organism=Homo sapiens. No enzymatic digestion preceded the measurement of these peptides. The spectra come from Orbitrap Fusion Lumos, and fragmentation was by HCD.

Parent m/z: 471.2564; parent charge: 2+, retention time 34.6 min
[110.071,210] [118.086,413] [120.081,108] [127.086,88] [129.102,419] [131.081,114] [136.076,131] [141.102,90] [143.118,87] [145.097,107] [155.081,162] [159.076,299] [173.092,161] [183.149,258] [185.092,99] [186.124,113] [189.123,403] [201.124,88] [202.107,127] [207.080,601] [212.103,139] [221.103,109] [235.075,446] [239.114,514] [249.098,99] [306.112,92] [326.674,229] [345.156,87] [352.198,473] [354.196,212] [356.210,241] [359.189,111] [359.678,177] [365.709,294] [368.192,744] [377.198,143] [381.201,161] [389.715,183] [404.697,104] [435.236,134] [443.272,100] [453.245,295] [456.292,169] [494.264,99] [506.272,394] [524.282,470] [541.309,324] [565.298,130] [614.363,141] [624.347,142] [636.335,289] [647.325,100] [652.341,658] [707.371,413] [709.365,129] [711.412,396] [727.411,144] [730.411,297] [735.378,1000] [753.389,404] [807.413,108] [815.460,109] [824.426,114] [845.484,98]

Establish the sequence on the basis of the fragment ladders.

Charge 2+ and m/z 471.2564 put the neutral mass of the precursor at 940.498 Da.

From the N-terminus, the b series, with one proton (1.007) as its origin:
b2 239.114: +238.107 = a gap (could be H + T, in either order)
b3 352.198: +113.084 = L/I
b4 453.245: +101.047 = T
b5 524.282: +71.037 = A
b6 652.341: +128.059 = Q
b7 753.389: +101.048 = T
b8 824.426: +71.037 = A
Subtracting water and the last b ion from MH+: 99.07 = V

Combined: {238.107}LTAQTAV. These steps give only the mass of each gap. L is written for L/I.

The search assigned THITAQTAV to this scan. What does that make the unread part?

- TH: calculated 238.107, observed 238.107
Whole peptide: calculated 940.498 Da, measured 940.498.

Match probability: 99%
Fragment matches: Imm-H = 110.07 | y1 = 118.09 | internal-TA-CO = 145.10 | internal-TA-H2O = 155.08 | internal-TA = 173.09 | y2 = 189.12 | b2-H2O = 221.10 | b2 = 239.11 | b6^2 = 326.67 | b3 = 352.20 | b7-H2O^2 = 368.19 | b7^2 = 377.20 | b4-H2O = 435.24 | b4 = 453.25 | b5-H2O = 506.27 | b5 = 524.28 | a6 = 624.35 | b6 = 652.34 | b7-H2O = 735.38 | b7 = 753.39 | b8 = 824.43